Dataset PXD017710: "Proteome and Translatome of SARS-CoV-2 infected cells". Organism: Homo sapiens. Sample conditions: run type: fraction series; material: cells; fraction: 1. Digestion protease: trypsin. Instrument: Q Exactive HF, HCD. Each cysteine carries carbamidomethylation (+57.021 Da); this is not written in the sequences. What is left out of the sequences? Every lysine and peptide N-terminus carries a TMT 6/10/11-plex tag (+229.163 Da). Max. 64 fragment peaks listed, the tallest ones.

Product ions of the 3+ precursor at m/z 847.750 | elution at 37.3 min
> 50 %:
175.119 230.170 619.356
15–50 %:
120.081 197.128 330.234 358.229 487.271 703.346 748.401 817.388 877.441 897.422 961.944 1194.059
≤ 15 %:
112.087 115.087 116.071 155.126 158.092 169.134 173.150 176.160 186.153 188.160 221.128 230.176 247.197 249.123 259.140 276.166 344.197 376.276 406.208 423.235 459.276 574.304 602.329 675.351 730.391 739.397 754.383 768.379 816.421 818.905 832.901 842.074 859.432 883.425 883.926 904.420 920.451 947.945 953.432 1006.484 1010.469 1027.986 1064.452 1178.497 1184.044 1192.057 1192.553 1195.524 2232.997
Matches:
* QESENSCNKEEEPVFTR (firm)
Chemical formula: C100[13C]8H171N27[15N]2O39S; Theoretical neutral mass: 2540.2219 Da; Share of listed intensity explained: 77%; Cleavages seen: 16 of 16; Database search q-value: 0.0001; Order not shown by the fragments: none
Marked peaks: 112.087 (immonium R-NH3), 120.081 (immonium F), 158.092 (y1-NH3), 169.134 (PV-CO internal), 175.119 (y1), 197.128 (PV internal), 221.128 (FT-CO internal), 230.170 (tag ion), 249.123 (FT internal), 259.140 (y2-NH3), 276.166 (y2), 330.234 (a1), 344.197 (PVF internal), 358.229 (b1), 406.208 (y3-NH3), 423.235 (y3), 459.276 (a2), 487.271 (b2), 574.304 (b3), 602.329 (y5-NH3), 619.356 (y5), 675.351 (a4), 703.346 (b4), 730.391 (y6-H2O), 739.397 (y10++), 748.401 (y6), 768.379 (b9++), 817.388 (b5), 832.901 (b10++), 842.074 (parent-NH3+++), 859.432 (y7-H2O), 877.441 (y7), 897.422 (b11++), 904.420 (b6), 953.432 (b12-NH3++), 961.944 (b12++), 1006.484 (y8), 1010.469 (b13++), 1027.986 (y15++), 1064.452 (b7), 1178.497 (b8)